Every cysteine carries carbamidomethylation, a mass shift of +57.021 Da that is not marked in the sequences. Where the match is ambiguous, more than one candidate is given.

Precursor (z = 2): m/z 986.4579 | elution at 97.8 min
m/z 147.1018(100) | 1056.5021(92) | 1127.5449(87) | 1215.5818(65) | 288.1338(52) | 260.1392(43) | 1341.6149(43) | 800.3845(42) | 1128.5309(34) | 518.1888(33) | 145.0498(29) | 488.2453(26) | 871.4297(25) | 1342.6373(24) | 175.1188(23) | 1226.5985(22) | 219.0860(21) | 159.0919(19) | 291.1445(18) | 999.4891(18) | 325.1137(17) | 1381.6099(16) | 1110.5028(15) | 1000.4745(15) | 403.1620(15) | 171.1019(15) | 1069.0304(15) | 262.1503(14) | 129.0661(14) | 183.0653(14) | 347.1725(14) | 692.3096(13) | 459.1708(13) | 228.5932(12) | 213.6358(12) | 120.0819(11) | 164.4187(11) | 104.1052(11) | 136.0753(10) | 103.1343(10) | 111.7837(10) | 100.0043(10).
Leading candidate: TWDDIDVAGGAAGGPTPESR [almost certain]
Elemental formula: C83H126N24O32 | Calculated mass: 1970.8970 Da | Share of listed intensity explained: 54% | Cleavages seen: 13 of 19 | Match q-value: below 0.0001 | Source protein: UBX domain-containing protein (CHLRE_06g293900v5, A0A2K3DQG3) | Protein's organism: Chlamydomonas reinhardtii | Stretches of unproven order: T1-W2, G10-A11, G13-T16, P17-E18
Interpreted peaks: 175.1188 (y(1)) | 262.1503 (y(2)) | 488.2453 (y(4)) | 800.3845 (y(8)) | 871.4297 (y(9)) | 999.4891 (y(11)) | 1056.5021 (y(12)) | 1127.5449 (y(13)) | 1226.5985 (y(14)) | 1341.6149 (y(15)) | 288.1338 (b(2)) | 403.1620 (b(3)) | 518.1888 (b(4)) | 1110.5028 (y(13)-NH3) | 260.1392 (a(2)) | 129.0661 (int. AG) | 459.1708 (int. DDID) | 159.0919 (W immonium)

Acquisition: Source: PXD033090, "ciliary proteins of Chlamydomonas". organism=Chlamydomonas reinhardtii. The sample: strain: 21gr (CC-1690, mt+); genotype: wild type; material: cilia. Proteolytic enzyme: trypsin. The measurements used Q Exactive HF as the mass spectrometer and HCD for fragmentation.